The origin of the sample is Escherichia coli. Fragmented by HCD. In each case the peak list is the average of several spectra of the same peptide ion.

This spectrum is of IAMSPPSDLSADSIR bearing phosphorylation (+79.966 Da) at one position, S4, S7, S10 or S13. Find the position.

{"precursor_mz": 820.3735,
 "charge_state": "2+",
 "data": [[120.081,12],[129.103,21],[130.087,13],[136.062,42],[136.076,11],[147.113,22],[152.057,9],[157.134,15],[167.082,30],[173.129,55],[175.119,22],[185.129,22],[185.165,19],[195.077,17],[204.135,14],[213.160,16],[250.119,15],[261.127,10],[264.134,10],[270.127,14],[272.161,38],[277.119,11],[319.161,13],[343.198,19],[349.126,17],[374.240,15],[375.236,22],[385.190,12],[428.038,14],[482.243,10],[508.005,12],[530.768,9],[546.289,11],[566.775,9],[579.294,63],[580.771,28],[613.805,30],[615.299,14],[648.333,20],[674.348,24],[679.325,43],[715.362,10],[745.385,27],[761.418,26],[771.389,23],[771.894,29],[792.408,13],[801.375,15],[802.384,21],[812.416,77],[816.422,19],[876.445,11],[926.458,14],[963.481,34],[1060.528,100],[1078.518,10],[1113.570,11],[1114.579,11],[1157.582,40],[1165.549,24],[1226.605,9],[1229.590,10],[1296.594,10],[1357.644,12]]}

IAMS(ph)PPSDLSADSIR, modified at S4. A fit to y9 at 963.481, y10 at 1060.528 and y11 at 1157.582 is obtained with S4 and not with S7. Judged by y9 at 963.481, y10 at 1060.528 and y11 at 1157.582, the fit is to S4 and not to S10. S4 accounts for y9 at 963.481, y10 at 1060.528 and y11 at 1157.582, which S13 cannot do.

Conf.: 99%
Explained peaks:
* 157.13 = a2
* 175.12 = y1
* 185.13 = b2
* 272.16 = internal-LSA
* 375.24 = y3
* 385.19 = b4-H3PO4
* 482.24 = y9 2+
* 530.77 = y10 2+
* 579.29 = y11 2+
* 613.81 = y12-H3PO4 2+
* 648.33 = y6
* 679.33 = y13-H3PO4 2+
* 761.42 = y7
* 771.39 = precursor-H3PO4 2+
* 771.89 = precursor-H3PO4 2+ M+1
* 876.45 = y8
* 963.48 = y9
* 1060.53 = y10
* 1157.58 = y11
* 1226.61 = y12-H3PO4
* 1357.64 = y13-H3PO4